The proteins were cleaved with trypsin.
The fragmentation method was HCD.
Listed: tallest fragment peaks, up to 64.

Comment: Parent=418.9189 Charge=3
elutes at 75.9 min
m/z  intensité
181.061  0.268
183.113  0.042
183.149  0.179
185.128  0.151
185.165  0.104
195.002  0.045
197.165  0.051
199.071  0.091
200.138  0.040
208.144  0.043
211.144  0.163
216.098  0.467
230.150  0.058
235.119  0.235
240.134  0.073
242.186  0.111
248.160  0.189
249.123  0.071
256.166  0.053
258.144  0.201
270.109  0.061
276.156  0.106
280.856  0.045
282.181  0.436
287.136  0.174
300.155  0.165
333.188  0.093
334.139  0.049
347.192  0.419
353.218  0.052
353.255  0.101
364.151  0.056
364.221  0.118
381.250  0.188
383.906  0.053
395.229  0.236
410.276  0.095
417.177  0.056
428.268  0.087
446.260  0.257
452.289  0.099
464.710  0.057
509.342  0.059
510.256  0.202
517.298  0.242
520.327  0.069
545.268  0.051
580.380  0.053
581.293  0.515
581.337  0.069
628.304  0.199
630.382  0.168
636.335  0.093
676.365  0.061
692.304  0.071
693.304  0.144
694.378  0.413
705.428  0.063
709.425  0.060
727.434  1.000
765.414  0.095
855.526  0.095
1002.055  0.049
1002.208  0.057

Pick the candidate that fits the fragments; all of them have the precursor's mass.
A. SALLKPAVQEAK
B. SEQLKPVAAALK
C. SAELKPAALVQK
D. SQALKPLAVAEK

D, peptide SQALKPLAVAEK. Matched b and y ions by option: 1 for A, 0 for B, 0 for C and 12 for D.

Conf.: 99%
Peaks accounted for: [(199.07, "b2-NH3"), (216.10, "b2"), (258.14, "y2-H2O"), (270.11, "b3-NH3"), (276.16, "y2"), (282.18, "int. PLA"), (287.14, "b3"), (300.16, "int. VAE"), (347.19, "y3"), (364.22, "y7++"), (381.25, "int. PLAV"), (410.28, "int. ALKP"), (428.27, "y8++"), (446.26, "y4"), (452.29, "int. PLAVA"), (517.30, "y5"), (520.33, "y10++"), (630.38, "y6"), (709.43, "y7-H2O"), (727.43, "y7"), (855.53, "y8")]